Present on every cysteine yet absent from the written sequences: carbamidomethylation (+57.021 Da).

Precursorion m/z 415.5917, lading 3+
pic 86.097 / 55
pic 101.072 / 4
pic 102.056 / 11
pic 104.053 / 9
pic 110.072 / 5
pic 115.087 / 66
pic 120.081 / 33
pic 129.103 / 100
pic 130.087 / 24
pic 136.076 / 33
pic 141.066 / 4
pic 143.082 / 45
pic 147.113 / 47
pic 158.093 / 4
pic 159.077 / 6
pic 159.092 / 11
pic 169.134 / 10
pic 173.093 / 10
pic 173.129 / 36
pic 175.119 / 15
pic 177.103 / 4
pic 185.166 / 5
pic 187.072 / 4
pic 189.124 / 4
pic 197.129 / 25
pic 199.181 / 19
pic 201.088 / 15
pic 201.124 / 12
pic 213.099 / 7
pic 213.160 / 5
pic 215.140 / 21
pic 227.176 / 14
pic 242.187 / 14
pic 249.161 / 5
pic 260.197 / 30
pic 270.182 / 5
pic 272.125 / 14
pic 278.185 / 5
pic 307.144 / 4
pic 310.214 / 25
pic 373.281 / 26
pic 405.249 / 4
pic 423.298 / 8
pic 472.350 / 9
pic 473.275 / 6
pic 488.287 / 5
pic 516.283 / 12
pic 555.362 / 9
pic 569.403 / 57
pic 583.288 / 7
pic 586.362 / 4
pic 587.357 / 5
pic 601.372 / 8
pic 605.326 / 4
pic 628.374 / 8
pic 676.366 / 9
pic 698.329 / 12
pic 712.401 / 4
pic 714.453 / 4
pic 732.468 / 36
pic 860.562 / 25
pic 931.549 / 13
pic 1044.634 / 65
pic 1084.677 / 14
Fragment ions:
| m/z | ion |
|---|---|
| 147.113 | y1 |
| 260.197 | y2 |
| 373.281 | y3 |
| 472.350 | y4 |
| 569.403 | y5 |
| 732.468 | y6 |
| 860.562 | y7 |
| 143.082 | b2 |
| 272.125 | b3 |
| 676.366 | b6 |
| 129.103 | y1-H2O |
| 130.087 | y1-NH3 |
| 242.187 | y2-H2O |
| 1084.677 | y9-H2O |
| 115.087 | a2 |
| 169.134 | internal PV-CO |
| 173.093 | internal AE-CO |
| 185.166 | internal VL-CO |
| 197.129 | internal PV |
| 199.181 | internal LL-CO |
| 201.088 | internal AE |
| 213.160 | internal VL |
| 227.176 | internal LL |
| 310.214 | internal PVL |
| 405.249 | internal IKY |
| 423.298 | internal PVLL |
| 473.275 | internal YPVL |
| 488.287 | internal KYPV |
| 86.097 | immonium L/I |
| 102.056 | immonium E |
| 136.076 | immonium Y |
Ranking: {"AAEIKYPVLLK": "99%"}
Elemental formula: C60H101N13O15
Error: -0.6 ppm
Share of listed intensity explained: 68%
Cleavages seen: 9 of 10
From protein: Uncharacterized protein (SMACR_01282, A0A8S8ZXI4)

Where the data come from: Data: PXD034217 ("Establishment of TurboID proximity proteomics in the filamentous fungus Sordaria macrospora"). Taxon: Sordaria macrospora. Conditions of this sample: material: mycelium; medium: Sordaria Westergaard's medium with 50 nM biotin and 40 mg/L arginine; time: 4 days growth; treatment: biotin boost 10 µM, 30 min; extract: biotin affinity purification (Strep-Tactin). Proteolytic enzyme: trypsin. Instrument of acquisition: Q Exactive HF. Fragment peaks have been charge-reduced to 1+ wherever their charge could be determined.